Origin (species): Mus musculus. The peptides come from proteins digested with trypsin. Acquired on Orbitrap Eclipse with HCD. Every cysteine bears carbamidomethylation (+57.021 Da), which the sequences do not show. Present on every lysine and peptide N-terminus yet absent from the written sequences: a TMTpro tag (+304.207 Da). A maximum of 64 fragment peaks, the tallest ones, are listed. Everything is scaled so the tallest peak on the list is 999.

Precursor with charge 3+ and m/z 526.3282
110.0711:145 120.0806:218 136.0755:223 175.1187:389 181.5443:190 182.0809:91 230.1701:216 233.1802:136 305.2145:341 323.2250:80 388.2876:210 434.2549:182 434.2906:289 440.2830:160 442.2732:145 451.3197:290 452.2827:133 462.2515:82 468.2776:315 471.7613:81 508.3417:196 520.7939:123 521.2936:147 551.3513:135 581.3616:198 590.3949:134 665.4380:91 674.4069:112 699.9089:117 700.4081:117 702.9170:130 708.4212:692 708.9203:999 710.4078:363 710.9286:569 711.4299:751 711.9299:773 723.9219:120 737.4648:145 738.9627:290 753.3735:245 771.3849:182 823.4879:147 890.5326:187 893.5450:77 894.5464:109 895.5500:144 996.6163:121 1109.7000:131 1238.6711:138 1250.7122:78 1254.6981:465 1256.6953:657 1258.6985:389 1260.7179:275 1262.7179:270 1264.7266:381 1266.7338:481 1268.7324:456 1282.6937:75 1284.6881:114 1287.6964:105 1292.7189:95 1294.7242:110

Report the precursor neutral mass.
Using (m/z − 1.00728) × 3, the mass is 1575.963 Da.

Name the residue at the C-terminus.
Arginine, written R.

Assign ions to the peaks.
y1 +R 175.1187
y4^2 +FLK 434.2906
y5 +E 996.6163
y6 +L 1109.7000
b1 +Y 468.2776
b2 +L 581.3616
b3 +E 710.4078
y2-NH3 590.3949
a1 440.2830
imm. F 120.0806
imm. Y 136.0755
tag ion 305.2145

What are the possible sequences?
YLEFLKR (confidence 95%)

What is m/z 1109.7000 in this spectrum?
m/z 1109.7000 = y6; the last 6 residues (LEFLKR), charge 1+.

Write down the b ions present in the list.
b1, b2 and b3.

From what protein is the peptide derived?
Isoform 3 of Titin (Ttn, A2ASS6-3), residues 3565 to 3571.